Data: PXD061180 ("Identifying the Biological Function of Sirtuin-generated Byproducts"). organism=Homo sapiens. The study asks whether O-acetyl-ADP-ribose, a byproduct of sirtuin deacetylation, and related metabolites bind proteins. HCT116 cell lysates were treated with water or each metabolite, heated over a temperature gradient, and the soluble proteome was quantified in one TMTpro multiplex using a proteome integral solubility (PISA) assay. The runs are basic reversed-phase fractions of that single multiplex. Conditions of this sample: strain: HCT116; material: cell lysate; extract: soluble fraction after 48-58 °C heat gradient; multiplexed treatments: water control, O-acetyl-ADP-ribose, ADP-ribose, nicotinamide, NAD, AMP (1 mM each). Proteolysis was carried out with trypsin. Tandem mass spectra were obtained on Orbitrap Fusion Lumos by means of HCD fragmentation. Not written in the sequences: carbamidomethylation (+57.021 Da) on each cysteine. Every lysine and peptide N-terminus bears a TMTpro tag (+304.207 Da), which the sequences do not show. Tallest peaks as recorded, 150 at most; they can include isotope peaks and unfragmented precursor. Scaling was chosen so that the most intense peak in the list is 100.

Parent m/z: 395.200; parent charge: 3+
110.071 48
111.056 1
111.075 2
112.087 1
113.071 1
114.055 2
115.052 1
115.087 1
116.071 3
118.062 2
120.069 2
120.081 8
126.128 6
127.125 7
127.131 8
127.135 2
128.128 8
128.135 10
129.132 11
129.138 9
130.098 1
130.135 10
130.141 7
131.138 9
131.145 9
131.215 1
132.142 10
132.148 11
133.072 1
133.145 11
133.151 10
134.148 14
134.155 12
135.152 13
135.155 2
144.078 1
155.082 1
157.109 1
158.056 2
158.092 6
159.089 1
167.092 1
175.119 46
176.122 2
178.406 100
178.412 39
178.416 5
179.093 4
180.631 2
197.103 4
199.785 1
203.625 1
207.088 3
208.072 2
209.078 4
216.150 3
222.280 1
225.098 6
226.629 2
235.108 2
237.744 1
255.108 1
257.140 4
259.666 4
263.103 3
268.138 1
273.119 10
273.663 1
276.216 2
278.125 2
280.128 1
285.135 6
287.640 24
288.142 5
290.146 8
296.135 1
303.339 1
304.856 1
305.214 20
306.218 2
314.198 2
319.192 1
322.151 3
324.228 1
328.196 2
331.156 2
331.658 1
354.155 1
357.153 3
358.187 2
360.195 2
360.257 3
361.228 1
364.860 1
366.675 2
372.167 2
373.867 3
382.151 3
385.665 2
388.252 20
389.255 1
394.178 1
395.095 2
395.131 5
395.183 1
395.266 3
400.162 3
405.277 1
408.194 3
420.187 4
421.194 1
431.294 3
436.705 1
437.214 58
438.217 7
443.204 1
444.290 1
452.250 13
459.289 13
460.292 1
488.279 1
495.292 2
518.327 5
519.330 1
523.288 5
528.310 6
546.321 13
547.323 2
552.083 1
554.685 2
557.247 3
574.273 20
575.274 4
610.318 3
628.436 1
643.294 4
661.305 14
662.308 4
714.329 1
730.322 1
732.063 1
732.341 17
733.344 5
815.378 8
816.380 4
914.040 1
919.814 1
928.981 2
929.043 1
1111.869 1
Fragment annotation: 175.119 y1 +R | 661.305 y5 | 331.156 y5^2+ | 732.341 y6 +A | 366.675 y6^2+ | 452.250 b1 +M(ox) | 523.288 b2 +A | 157.109 y1-H2O | 158.092 y1-NH3 | 643.294 y5-H2O | 322.151 y5-H2O^2+ | 714.329 y6-H2O | 459.289 b2-CH4SO | 495.292 a2 | 373.867 p-CH4SO^3+ | 112.087 imm R-NH3 | 159.089 imm W | 305.214 tag ion | 126.128 reporter | 127.125 reporter | 127.131 reporter | 127.135 reporter | 128.128 reporter | 128.135 reporter | 129.132 reporter | 129.138 reporter | 130.135 reporter | 130.141 reporter | 131.138 reporter | 131.145 reporter | 132.142 reporter | 132.148 reporter | 133.145 reporter | 133.151 reporter | 134.148 reporter | 134.155 reporter | 135.152 reporter | 135.155 reporter | 176.122 y1 isotope | 306.218 tag ion isotope | 331.658 y5^2+ isotope | 460.292 b2-CH4SO isotope | 662.308 y5 isotope | 733.344 y6 isotope
Potential peptides:
1. M(ox)AQDGWR - 0.70
2. another sequence or form - 0.30